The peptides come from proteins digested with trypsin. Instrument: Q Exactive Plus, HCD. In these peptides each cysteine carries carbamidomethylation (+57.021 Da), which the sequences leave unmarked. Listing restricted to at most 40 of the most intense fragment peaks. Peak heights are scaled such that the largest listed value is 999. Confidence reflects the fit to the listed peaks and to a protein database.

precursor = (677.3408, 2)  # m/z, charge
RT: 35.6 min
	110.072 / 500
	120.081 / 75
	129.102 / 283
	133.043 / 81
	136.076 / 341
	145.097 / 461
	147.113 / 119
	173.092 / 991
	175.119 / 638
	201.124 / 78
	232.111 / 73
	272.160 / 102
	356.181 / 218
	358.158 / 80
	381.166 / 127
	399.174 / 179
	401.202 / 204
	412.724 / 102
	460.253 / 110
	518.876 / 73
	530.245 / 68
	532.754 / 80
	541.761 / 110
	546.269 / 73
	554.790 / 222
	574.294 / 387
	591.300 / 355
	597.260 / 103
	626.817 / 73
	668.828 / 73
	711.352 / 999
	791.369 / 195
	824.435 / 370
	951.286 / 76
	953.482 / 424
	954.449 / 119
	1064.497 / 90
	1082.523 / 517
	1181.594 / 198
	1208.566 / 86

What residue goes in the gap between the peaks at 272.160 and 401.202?
A residue mass of 129.043, that of glutamate (E), matches the observed gap of 129.042.

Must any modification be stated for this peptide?
No.

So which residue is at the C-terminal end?
Arginine (R).

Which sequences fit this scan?
TAVEEIHNAVDR
Reliability: secure
Alternative assignments: none

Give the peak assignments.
{"175.119": "y_1+", "460.253": "y_4+", "574.294": "y_5+", "711.352": "y_6+", "356.181": "y_6++", "824.435": "y_7+", "412.724": "y_7++", "953.482": "y_8+", "1082.523": "y_9+", "541.761": "y_9++", "1181.594": "y_10+", "591.300": "y_10++", "626.817": "y_11++", "173.092": "b_2+", "272.160": "b_3+", "401.202": "b_4+", "530.245": "b_5+", "532.754": "y_9-H2O++", "145.097": "a_2+", "668.828": "precursor-NH3++", "358.158": "int(VEE)", "110.072": "immonium H"}

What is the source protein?
VPS9 domain-containing protein 1 (VPS9D1, Q9Y2B5), residues 410 to 421.

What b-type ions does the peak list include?
b2, b3, b4 and b5.

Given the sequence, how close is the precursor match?
The theoretical value, m/z 677.3415, yields a relative error of -1.0 ppm.